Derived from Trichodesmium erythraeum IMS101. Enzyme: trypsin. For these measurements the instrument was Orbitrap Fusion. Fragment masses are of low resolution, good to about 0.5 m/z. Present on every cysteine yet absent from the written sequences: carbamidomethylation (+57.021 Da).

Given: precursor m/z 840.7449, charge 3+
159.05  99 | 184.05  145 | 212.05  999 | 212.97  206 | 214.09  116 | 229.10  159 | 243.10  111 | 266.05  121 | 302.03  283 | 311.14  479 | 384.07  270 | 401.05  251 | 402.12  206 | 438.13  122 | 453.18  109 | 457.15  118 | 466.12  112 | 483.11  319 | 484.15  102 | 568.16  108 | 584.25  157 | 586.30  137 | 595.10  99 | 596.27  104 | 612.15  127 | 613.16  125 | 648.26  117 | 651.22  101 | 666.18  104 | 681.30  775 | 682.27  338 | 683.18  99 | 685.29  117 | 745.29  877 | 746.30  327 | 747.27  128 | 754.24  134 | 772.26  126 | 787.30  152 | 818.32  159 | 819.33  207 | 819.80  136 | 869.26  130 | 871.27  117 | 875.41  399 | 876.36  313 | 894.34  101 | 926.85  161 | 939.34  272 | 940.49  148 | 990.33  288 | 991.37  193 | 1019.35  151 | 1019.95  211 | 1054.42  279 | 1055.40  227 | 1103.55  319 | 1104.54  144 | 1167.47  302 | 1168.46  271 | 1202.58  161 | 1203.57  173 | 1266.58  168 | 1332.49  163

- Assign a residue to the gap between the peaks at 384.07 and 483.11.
  A residue mass of 99.07, that of valine (V), matches the observed gap of 99.04.

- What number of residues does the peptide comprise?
  It contains 22 residues.

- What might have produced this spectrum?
  1) GDPNVWDVLEEVIDGHPVM(ox)LNR - 99%

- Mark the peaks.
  {"159.05": "immonium W", "384.07": "b4", "402.12": "y3", "466.12": "b5-NH3 or y12 3+", "483.11": "b5", "484.15": "b5 M+1", "584.25": "y10 2+", "648.26": "y5", "651.22": "b6-H2O", "745.29": "y6", "746.30": "y6 M+1", "819.33": "y14 2+", "926.85": "y16 2+", "939.34": "y8", "940.49": "y8 M+1", "1019.95": "y17 2+", "1054.42": "y9", "1055.40": "y9 M+1", "1167.47": "y10", "1168.46": "y10 M+1", "1266.58": "y11"}

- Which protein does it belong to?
  DNA-directed RNA polymerase subunit gamma (rpoC1, Q110H2), residues 410 to 431.

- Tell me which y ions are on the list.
  y3, y5, y6, y8, y9, y10, y11, y14, y16 and y17.